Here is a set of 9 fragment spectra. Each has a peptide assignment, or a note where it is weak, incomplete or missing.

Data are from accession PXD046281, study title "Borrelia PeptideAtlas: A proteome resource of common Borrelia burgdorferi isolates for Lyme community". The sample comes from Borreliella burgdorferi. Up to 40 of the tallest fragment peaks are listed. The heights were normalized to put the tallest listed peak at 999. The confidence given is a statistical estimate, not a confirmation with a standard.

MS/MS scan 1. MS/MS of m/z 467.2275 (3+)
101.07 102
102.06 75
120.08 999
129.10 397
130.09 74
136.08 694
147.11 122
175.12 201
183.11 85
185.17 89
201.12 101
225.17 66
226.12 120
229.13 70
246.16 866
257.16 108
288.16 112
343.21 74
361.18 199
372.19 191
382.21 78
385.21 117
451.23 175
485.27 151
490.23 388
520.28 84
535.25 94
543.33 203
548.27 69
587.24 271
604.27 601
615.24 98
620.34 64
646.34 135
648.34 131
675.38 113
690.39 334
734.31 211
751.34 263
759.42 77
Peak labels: nothing assigned
Top hit: no confident match

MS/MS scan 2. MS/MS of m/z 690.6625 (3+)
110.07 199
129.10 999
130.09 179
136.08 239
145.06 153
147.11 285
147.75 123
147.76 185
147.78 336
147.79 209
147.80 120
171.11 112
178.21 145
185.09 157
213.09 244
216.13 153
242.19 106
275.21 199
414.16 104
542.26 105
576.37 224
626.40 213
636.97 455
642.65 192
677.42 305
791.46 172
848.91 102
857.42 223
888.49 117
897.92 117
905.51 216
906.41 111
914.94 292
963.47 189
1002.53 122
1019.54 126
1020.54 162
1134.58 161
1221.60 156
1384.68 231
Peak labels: nothing assigned
Top hit: no peptide assigned

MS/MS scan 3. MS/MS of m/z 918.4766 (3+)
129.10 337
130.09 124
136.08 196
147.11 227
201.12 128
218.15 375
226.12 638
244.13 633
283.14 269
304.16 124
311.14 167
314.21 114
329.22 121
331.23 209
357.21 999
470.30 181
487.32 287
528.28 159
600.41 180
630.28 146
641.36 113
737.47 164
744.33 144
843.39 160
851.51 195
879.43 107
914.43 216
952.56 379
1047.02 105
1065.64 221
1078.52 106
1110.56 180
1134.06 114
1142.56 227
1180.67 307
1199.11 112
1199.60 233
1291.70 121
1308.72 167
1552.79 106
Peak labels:
y1 147.11
y2 218.15
y3 331.23
y5 487.32
y6 600.41
y7 737.47
y8 851.51
y9 952.56
y10 1065.64
y11 1180.67
y12 1308.72
y14 1552.79
y20²⁺ 1078.52
y21²⁺ 1142.56
y22²⁺ 1199.11
y1-H2O 129.10
y1-NH3 130.09
y2-NH3 201.12
y3-NH3 314.21
y5-NH3 470.30
y12-NH3 1291.70
y21-CH4SO²⁺ 1110.56
y21-NH3²⁺ 1134.06
internal KD 244.13
internal IKD 357.21
y22²⁺+i 1199.60
Top hit: [+42.0106]-SILIKDNGIGM[+15.9949]DEQDLTNHLGVIAK as its M+1 isotope
Estimated probability: 0.85
Share of listed intensity explained: 71% | Stretches of unproven order: S1-L3, D6-M11, D12-E13, G21-V22

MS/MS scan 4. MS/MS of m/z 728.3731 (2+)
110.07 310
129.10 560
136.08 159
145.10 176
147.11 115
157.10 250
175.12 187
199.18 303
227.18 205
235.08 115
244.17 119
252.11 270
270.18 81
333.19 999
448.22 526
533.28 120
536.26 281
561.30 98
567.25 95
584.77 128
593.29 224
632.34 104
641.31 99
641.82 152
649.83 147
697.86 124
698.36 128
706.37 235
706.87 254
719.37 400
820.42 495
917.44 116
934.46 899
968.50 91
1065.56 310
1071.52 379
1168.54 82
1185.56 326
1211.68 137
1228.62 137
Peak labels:
y1 175.12
y3 333.19
y4 448.22
y5 561.30
y6 632.34
y7 719.37
y8 820.42
y9 934.46
y10 1071.52
y10²⁺ 536.26
y11 1185.56
y11²⁺ 593.29
y12²⁺ 649.83
y9-NH3 917.44
y11-NH3 1168.54
y11-NH3²⁺ 584.77
y12-NH3²⁺ 641.31
internal NH 252.11
Imm-H 110.07
y12-NH3²⁺+i 641.82
Top hit: [+42.0106]-IINHNTSAIN[+0.9840]ASR as its M+2 isotope
Estimated probability: 0.90
Share of listed intensity explained: 63% | Stretches of unproven order: A11-S12

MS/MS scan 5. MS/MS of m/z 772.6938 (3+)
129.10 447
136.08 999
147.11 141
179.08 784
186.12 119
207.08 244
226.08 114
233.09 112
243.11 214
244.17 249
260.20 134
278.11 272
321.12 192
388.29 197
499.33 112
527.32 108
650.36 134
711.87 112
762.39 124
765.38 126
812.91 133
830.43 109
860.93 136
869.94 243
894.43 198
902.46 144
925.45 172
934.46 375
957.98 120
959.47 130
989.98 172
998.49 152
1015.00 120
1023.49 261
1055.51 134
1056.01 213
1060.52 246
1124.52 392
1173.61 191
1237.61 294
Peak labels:
y1 147.11
y2 260.20
y3 388.29
y5 650.36
y6 765.38
y7 894.43
y9 1124.52
y10 1237.61
y12²⁺ 711.87
y13²⁺ 762.39
y14²⁺ 812.91
y15²⁺ 869.94
y16²⁺ 934.46
y17²⁺ 998.49
y18²⁺ 1055.51
y1-H2O 129.10
y7-CH4SO 830.43
y8-CH4SO 959.47
y9-CH4SO 1060.52
y10-CH4SO 1173.61
y15-H2O²⁺ 860.93
y16-CH4SO²⁺ 902.46
y16-H2O²⁺ 925.45
y17-NH3²⁺ 989.98
internal GK 186.12
internal NQ 243.11
Imm-Y 136.08
y18²⁺+i 1056.01
Top hit: [+42.0106]-YNQENTTGKLTEEDM[+15.9949]DKLK as its M+1 isotope
Estimated probability: 0.50
Runners-up: [+42.0106]-YN[+0.9840]QENTTGKLTEEDM[+15.9949]DKLK, probability 0.45

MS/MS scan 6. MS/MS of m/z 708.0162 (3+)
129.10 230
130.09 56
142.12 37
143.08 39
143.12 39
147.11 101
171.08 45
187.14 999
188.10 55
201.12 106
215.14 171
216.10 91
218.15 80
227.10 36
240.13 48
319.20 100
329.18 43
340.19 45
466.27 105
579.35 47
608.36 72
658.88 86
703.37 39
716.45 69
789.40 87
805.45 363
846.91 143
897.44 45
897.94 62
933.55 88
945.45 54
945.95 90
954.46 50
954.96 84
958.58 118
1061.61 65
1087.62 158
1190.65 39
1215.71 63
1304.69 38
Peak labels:
y1 147.11
y2 218.15
y3 319.20
y4 466.27
y5 579.35
y7 805.45
y8 933.55
y9 1061.61
y10 1190.65
y11 1304.69
y12²⁺ 703.37
y14²⁺ 789.40
y15²⁺ 846.91
y16²⁺ 897.44
y17²⁺ 954.46
b2 215.14
b3 329.18
y1-H2O 129.10
y1-NH3 130.09
y2-NH3 201.12
y17-H2O²⁺ 945.45
y17-NH3²⁺ 945.95
a2 187.14
internal NT-CO 188.10
internal NT 216.10
internal PE 227.10
internal PEI 340.19
y16²⁺+i 897.94
y17²⁺+i 954.96
Top hit: TINTN[+0.9840]GDTNEQKPEIFTAK
Estimated probability: 0.99
Share of listed intensity explained: 82% | Stretches of unproven order: T1-I2, G6-D7, P13-E14

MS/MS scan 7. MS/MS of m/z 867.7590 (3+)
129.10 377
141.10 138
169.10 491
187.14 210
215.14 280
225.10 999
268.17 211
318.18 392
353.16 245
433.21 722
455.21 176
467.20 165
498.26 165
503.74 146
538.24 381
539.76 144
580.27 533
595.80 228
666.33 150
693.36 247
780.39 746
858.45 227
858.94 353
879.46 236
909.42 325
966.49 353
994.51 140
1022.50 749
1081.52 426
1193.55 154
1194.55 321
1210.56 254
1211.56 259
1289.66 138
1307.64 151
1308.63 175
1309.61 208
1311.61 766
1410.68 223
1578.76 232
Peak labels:
y3 318.18
y4 433.21
y5 580.27
y6 693.36
y7 780.39
y8 879.46
y9 966.49
y10 1081.52
y11 1210.56
y12 1311.61
y13 1410.68
y15 1578.76
b2 225.10
b3 353.16
b4 467.20
b5 538.24
b6 666.33
b8 909.42
b8²⁺ 455.21
b9 1022.50
b11²⁺ 595.80
b12 1289.66
y1-H2O 129.10
a9 994.51
internal PA-CO 141.10
internal PA 169.10
internal PAV 268.17
internal PAVTE 498.26
y11+i 1211.56
Top hit: SHQNAKQDLPAVTEDSVSLFN[+0.9840]GNK as its M+1 isotope
Estimated probability: 0.98
Share of listed intensity explained: 82% | Stretches of unproven order: S1-H2, Q7-D8, P10-A11, G22-K24

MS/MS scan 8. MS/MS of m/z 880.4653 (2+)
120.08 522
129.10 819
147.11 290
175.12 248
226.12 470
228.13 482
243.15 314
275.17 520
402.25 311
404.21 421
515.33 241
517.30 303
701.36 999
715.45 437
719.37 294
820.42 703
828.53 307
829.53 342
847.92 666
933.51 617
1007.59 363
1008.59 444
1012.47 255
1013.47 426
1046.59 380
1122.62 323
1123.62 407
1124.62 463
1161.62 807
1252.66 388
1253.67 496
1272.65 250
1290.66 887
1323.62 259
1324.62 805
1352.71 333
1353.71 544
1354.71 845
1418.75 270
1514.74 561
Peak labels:
y1 147.11
y3 275.17
y4 404.21
y5 517.30
y6 719.37
y7 820.42
y8 933.51
y9 1046.59
y10 1161.62
y11 1290.66
y12 1418.75
y1-H2O 129.10
y6-H2O 701.36
y11-H2O 1272.65
Top hit: [+42.0106]-ALNKEDILTW[+15.9949]LEGAK as its M+1 isotope
Estimated probability: 0.75
Runners-up: [+42.0106]-ALN[+0.9840]KEDILTW[+15.9949]LEGAK, probability 0.15

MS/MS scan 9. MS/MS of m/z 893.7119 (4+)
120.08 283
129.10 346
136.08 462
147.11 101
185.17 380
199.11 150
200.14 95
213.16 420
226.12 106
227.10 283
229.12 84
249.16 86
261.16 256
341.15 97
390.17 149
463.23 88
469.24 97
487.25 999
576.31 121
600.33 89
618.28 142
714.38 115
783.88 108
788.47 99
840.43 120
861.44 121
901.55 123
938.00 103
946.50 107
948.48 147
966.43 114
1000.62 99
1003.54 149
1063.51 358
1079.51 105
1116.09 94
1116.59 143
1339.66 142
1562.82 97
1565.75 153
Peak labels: nothing assigned
Top hit: no peptide assigned